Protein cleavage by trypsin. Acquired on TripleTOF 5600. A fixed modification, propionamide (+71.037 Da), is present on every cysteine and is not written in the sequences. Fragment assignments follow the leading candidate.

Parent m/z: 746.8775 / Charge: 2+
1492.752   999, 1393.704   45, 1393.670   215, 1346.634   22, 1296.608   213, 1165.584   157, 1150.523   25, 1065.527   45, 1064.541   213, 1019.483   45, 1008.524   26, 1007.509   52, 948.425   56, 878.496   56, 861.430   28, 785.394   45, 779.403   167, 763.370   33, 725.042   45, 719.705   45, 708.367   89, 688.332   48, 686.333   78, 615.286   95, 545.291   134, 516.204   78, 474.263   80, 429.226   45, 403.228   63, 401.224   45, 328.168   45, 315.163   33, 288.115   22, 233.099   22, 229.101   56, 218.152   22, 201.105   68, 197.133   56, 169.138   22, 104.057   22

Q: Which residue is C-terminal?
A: Lysine [K].

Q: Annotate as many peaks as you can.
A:
- 218.152: y2
- 403.228: y4
- 474.263: y5
- 708.367: y7
- 779.403: y8
- 1007.509: y10
- 1064.541: y11
- 1165.584: y12
- 1296.608: y13
- 1393.670: y14
- 328.168: b3
- 615.286: b6
- 785.394: b8
- 1019.483: b10
- 1346.634: b14
- 315.163: y3-NH3
- 861.430: y9-NH3
- 688.332: y14-H2O(2+)
- 1492.752: parent
- 201.105: int(PM-CO)
- 229.101: int(PM)

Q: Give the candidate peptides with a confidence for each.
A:
1) VPMTGEVAYAAANAK	near certain

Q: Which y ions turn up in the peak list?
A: y2, y4, y5, y7, y8, y10, y11, y12, y13 and y14.

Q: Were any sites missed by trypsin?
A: Missed sites: 0.